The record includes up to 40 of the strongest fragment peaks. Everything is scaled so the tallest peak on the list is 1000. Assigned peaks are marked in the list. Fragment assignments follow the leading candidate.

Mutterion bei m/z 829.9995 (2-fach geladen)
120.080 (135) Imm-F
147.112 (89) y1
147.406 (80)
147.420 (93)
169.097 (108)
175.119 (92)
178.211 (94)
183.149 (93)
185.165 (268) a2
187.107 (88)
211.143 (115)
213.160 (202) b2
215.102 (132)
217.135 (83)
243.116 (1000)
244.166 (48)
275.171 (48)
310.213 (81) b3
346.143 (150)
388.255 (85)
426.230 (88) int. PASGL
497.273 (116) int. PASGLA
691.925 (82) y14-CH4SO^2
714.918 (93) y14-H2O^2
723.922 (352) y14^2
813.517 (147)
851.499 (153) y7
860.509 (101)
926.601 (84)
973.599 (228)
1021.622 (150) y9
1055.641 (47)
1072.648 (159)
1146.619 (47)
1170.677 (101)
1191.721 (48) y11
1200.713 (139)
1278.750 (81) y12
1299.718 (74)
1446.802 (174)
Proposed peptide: VLPASGLAVFLIM(ox)ALK
Reliability: fairly confident
Not ruled out: none
Chemical formula: C79H135N17O19S
Precursor mass error: +0.2 ppm
Share of listed intensity explained: 35%
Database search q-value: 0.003
Residues the ladder does not order: V1-L2, G6-L7, A8-V9, F10-L15

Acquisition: Sample conditions: run type: standard; material: synthetic tryptic peptide pool. Peptides were fragmented with HCD and the spectra were recorded on Orbitrap Fusion ETD. Material: synthetic peptides.